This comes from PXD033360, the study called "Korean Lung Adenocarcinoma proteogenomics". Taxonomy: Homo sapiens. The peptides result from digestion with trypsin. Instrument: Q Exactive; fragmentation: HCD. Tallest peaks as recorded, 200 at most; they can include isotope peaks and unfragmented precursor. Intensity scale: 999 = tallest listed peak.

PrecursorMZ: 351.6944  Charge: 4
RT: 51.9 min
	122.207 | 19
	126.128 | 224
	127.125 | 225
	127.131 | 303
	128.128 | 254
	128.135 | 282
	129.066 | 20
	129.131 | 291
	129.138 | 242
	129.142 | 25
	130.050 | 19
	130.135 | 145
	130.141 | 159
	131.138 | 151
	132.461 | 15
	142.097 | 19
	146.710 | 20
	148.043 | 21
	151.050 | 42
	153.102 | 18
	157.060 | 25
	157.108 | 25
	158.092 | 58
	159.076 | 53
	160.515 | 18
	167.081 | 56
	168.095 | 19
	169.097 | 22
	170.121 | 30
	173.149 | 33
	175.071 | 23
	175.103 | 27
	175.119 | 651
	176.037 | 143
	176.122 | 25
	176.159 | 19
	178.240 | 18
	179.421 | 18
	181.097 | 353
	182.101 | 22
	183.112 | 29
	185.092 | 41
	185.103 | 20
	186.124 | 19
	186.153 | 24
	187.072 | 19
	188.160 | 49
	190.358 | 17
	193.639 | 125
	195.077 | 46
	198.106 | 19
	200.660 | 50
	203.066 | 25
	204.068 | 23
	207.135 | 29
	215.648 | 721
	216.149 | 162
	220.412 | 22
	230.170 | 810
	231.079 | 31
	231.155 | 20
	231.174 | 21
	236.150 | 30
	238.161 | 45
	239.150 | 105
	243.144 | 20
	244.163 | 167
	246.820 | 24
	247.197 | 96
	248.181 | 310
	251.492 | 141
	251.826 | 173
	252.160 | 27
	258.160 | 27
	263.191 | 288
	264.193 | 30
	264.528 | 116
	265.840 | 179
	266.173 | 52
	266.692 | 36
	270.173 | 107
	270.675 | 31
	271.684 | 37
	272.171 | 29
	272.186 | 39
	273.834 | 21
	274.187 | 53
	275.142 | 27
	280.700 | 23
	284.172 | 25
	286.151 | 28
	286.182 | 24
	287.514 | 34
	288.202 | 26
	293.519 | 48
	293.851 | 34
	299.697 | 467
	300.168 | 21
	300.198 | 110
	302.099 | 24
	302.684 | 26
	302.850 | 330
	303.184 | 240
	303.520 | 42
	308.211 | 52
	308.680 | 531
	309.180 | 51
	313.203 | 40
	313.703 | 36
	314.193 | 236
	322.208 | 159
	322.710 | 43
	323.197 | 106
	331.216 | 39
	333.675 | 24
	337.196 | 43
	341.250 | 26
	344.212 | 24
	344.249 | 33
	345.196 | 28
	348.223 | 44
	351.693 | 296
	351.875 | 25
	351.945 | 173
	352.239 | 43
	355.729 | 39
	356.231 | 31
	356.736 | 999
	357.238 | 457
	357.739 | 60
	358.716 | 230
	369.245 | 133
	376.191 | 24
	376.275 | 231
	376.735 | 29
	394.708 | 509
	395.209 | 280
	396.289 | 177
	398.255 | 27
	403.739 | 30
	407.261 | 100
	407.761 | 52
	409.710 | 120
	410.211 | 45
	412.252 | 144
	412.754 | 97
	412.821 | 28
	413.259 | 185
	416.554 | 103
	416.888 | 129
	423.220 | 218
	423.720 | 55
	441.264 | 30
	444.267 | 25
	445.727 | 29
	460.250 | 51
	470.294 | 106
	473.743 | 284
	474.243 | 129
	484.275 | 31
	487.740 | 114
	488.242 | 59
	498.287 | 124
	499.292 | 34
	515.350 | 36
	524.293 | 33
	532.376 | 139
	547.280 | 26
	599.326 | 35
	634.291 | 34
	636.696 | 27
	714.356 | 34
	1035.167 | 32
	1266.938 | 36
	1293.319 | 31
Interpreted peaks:
cleaved tag	230.170
y3++	215.648
y1+	175.119
y5++	308.680
b5++	394.708
reporter	127.131
precursor++++	351.693
reporter	129.131
reporter	128.135
b5++ M+1	395.209
reporter	128.128
reporter	129.138
y2-NH3+	314.193
reporter	127.125
reporter	126.128
b6++	423.220
y3-NH3+	413.259
precursor++++ M+1	351.945
y3++ M+1	216.149
reporter	130.141
reporter	131.138
reporter	130.135
b1++	193.639
b2-NH3+	498.287
y7++	409.710
b7++	487.740
b7++ M+1	488.242
y1-NH3+	158.092
b6++ M+1	423.720
y5++ M+1	309.180
y7++ M+1	410.211
b4++	337.196
y2+	331.216
y5-NH3+	599.326
b2-NH3+ M+1	499.292
y6-NH3+	714.356
y3-NH3++	207.135
b2++	258.160
reporter	129.142
y1-H2O+	157.108
y1+ M+1	176.122
DGE internal	302.099
y5-NH3++	300.168
cleaved tag M+1	231.174
Proposed sequence: (+229.16)-REASDGEVRR (99%)
PTMs: a TMT 6/10/11-plex tag on the N-terminus; Theoretical neutral mass: 1402.7480 Da; Explained intensity: 45%; Bond coverage: 9 of 9; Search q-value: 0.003; Taxon: Homo sapiens; Observed mass: 1402.748 Da; Order not fixed by the main ion series: none